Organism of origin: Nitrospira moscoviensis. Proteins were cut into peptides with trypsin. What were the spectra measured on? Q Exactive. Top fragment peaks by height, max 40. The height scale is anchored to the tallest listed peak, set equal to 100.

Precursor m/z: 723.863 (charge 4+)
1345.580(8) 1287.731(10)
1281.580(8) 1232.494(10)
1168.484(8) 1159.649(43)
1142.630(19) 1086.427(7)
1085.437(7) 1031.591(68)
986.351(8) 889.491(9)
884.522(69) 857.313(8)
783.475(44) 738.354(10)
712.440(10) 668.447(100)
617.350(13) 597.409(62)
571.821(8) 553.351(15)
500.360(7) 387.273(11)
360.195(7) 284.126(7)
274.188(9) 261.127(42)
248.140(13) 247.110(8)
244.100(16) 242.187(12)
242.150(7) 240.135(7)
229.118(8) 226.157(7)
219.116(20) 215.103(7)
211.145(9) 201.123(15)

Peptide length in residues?
Number of residues: 24.

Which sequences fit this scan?
IM[+15.9949]VDENM[+15.9949]HDIDFLKQFTDAPILVR
Match probability: 99%
Runners-up: -

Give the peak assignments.
274.188 -> y_2, 387.273 -> y_3, 500.360 -> y_4, 597.409 -> y_5, 668.447 -> y_6, 783.475 -> y_7, 884.522 -> y_8, 1031.591 -> y_9, 1159.649 -> y_10, 261.127 -> b_2, 360.195 -> b_3, 1142.630 -> y_10-NH3, 571.821 -> y_10-NH3++, 201.123 -> internal-DI-CO, 211.145 -> internal-PI, 215.103 -> internal-VD, 219.116 -> internal-M[+15.9949]V-CO, 229.118 -> internal-DI, 242.187 -> internal-LK, 247.110 -> internal-M[+15.9949]V, 284.126 -> internal-DAP

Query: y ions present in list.
y2, y3, y4, y5, y6, y7, y8, y9 and y10.